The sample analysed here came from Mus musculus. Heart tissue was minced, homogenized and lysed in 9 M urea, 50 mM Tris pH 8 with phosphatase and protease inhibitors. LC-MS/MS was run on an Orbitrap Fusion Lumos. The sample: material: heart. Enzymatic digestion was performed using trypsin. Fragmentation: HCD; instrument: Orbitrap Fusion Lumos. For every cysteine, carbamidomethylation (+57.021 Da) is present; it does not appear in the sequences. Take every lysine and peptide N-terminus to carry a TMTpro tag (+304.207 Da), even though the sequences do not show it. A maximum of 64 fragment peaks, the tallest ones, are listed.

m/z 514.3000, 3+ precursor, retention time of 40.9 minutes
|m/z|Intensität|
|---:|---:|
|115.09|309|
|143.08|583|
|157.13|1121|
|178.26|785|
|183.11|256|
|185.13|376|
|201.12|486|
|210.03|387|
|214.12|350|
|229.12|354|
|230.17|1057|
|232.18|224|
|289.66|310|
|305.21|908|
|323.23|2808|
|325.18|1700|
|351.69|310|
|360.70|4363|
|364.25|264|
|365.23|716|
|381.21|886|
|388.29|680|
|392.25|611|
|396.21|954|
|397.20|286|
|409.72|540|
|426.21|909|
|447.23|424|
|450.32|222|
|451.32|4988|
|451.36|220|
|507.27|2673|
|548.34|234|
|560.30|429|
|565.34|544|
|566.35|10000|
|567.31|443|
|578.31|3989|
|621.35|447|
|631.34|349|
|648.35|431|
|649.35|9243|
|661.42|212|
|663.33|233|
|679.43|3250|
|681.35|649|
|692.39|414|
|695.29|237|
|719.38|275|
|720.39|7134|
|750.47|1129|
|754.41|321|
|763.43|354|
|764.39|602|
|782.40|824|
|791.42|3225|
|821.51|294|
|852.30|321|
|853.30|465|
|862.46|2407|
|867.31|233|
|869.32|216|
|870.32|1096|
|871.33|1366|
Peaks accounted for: {"451.32": "y1 +K", "566.35": "y2 +D", "679.43": "y3 +L", "750.47": "y4 +A", "821.51": "y5 +A", "392.25": "b1 +S", "507.27": "b2 +N[Deamidated]", "578.31": "b3 +A", "649.35": "b4 +A", "720.39": "b5 +A", "791.42": "b6 +A", "862.46": "b7 +A", "548.34": "y2-H2O", "661.42": "y3-H2O", "560.30": "b3-H2O", "631.34": "b4-H2O", "364.25": "a1", "621.35": "a4", "692.39": "a5", "763.43": "a6", "115.09": "int. AA-CO", "143.08": "int. AA", "157.13": "int. AL-CO", "185.13": "int. AL", "201.12": "int. LD-CO", "214.12": "int. AAA", "229.12": "int. LD", "305.21": "intact tag"}
First choice: SN[Deamidated]AAAAALDK
Conf.: 0.99
Molecular formula: C54[13C]14H115N13[15N]4O22
Monoisotopic mass: 1539.8754 Da
Bonds covered: 9 of 9
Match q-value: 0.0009
Order not fixed by the main ion series: none